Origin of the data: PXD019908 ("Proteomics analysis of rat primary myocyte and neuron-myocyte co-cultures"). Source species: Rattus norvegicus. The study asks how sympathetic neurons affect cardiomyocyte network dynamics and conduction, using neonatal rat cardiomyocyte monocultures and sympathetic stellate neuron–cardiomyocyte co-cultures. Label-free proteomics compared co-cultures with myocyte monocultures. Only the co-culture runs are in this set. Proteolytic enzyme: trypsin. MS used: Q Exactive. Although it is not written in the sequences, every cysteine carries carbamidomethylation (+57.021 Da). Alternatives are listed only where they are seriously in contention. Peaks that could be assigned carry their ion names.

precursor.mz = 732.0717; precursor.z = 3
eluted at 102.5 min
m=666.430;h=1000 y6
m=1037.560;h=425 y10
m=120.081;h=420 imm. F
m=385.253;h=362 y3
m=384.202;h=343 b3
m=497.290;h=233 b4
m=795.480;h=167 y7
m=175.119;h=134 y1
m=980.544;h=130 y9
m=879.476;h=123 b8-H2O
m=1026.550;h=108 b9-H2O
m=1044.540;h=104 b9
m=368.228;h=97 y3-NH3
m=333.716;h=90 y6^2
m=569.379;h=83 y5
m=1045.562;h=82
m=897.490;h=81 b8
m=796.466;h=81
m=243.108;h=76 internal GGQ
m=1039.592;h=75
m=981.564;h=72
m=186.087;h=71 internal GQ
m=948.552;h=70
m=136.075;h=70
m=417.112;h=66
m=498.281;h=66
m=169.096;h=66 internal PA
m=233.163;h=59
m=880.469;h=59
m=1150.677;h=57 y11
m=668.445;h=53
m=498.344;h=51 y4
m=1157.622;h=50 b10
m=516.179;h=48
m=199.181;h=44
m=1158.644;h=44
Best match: VFHLPTTTFIGGQEPALPLR - high
Modifications: none
Calculated mass: 2193.1946 Da
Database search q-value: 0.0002
Protein: 2-oxoglutarate dehydrogenase complex component E1 (Ogdh, Q5XI78)
Taxon: Rattus norvegicus
Neutral mass: 2193.193 Da